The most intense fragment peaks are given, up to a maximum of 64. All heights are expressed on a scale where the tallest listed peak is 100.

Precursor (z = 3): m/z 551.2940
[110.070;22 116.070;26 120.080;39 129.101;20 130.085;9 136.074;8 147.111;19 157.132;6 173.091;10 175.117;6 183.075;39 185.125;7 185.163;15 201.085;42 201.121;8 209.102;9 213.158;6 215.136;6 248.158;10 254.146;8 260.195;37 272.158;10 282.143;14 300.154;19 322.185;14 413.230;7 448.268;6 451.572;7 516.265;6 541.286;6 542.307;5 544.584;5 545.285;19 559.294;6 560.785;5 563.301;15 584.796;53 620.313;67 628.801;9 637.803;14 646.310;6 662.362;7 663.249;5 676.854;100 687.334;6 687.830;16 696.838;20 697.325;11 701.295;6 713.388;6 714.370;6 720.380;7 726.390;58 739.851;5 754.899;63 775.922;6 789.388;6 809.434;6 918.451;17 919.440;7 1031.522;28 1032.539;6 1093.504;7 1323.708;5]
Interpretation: (+42.01)-TGVLAHLEEERDLK
ID confidence: 99%
Other contenders: -
PTMs: acetylation on the N-terminus; Error: +1.5 ppm; Share of listed intensity explained: 75%; Cleavages seen: 9 of 13; Organism: Homo sapiens; Precursor neutral mass: 1650.860 Da
Fragment annotation: y11^2+ = 676.854; y10^2+ = 620.313; y13^2+ = 754.899; y12^2+ = 726.390; y9^2+ = 584.796; b2 = 201.085; b2-H2O = 183.075; y2 = 260.195; y8 = 1031.522; a1 = 116.070; immonium H = 110.070; b12^2+ = 696.838; y1-H2O = 129.101; precursor-H2O^3+ = 545.285; b3 = 300.154; y1 = 147.111; y7 = 918.451; b12-H2O^2+ = 687.830; internal VL-CO = 185.163; internal LAH = 322.185; b3-H2O = 282.143; a2 = 173.091; a3 = 272.158; y1-NH3 = 130.085; internal AH = 209.102; y11^3+ = 451.572; internal LA = 185.125; b4 = 413.230; y8^2+ = 516.265; internal LA-CO = 157.132; internal VL = 213.158

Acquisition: The sample comes from Homo sapiens. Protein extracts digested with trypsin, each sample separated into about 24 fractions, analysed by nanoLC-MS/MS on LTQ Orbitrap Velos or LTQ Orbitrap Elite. The protease here was trypsin. How were the ions fragmented? By HCD.